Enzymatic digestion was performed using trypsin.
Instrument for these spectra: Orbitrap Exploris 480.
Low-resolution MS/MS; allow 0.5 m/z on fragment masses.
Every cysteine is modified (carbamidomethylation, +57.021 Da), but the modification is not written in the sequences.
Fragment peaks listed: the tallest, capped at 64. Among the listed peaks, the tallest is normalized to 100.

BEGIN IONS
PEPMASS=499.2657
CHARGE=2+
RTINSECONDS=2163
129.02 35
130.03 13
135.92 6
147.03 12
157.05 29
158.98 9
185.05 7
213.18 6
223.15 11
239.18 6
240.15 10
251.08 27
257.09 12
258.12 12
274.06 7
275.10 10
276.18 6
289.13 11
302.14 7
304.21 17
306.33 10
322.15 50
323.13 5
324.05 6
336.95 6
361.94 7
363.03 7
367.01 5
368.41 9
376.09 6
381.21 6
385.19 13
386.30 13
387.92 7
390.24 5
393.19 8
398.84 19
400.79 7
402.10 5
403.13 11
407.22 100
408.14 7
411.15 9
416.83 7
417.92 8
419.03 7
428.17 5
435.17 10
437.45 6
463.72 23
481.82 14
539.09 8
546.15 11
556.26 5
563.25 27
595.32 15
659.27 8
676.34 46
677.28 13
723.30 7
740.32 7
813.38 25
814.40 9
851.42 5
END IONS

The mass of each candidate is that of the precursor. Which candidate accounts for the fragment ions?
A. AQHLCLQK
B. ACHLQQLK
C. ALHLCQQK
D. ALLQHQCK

ALHLCQQK, option C.

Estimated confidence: 99%
Fragment ions: {"129.02": "y1-H2O", "147.03": "y1", "157.05": "a2", "185.05": "b2", "257.09": "y2-H2O", "258.12": "y2-NH3", "275.10": "y2", "304.21": "b3-H2O", "322.15": "b3", "385.19": "y3-H2O", "403.13": "y3", "407.22": "y6 2+", "435.17": "b4", "463.72": "y7 2+", "563.25": "y4", "595.32": "b5", "659.27": "y5-NH3", "676.34": "y5", "677.28": "y5 13C", "723.30": "b6", "813.38": "y6", "814.40": "y6 13C", "851.42": "b7"}